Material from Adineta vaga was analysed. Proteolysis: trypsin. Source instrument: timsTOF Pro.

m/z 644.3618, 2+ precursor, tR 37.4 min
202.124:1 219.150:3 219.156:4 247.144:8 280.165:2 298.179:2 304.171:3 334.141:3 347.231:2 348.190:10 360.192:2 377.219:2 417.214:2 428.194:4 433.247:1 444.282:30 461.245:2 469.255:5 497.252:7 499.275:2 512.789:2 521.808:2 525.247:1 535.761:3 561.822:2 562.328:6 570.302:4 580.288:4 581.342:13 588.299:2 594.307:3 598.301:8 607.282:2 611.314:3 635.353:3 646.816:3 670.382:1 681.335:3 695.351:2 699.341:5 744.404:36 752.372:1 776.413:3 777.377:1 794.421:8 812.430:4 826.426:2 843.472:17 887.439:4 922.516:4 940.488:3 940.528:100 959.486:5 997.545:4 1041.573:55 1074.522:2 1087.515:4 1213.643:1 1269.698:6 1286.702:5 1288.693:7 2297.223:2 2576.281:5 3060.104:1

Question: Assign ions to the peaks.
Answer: 347.231 = y(3) +SIK | 444.282 = y(4) +P | 581.342 = y(5) +H | 744.404 = y(6) +Y | 843.472 = y(7) +V | 940.528 = y(8) +P | 1041.573 = y(9) +T | 247.144 = b(2) +FV | 348.190 = b(3) +T | 922.516 = y(8)-H2O | 561.822 = y(10)-H2O²⁺ | 826.426 = b(7)-H2O | 219.150 = a(2) | 635.353 = p-H2O²⁺ | 280.165 = int VTP-H2O | 298.179 = int VTP | 360.192 = int PVY | 497.252 = int PVYH | 594.307 = int PVYHP | 681.335 = int PVYHPS

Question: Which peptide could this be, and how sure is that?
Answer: FVTPVYHPSIK, almost certain

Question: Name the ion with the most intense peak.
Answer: The signal at m/z 940.528 is annotated y(8): the last 8 residues (PVYHPSIK), charge 1+.